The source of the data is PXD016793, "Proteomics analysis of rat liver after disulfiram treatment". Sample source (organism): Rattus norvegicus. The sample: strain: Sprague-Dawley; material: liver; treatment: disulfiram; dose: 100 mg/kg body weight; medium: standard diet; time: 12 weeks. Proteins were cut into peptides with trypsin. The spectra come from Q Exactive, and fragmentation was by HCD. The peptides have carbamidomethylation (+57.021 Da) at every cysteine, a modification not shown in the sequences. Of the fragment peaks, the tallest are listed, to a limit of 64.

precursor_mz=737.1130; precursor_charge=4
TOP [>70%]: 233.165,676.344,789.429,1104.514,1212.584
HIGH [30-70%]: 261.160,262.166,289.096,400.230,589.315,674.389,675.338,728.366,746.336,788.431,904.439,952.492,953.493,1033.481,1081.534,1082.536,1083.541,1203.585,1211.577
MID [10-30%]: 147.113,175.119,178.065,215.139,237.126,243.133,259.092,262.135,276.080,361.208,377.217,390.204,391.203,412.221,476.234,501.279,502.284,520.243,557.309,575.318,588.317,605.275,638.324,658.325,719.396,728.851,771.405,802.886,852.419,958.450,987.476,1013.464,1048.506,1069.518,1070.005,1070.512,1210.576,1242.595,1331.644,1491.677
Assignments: none
Putative peptide: unidentified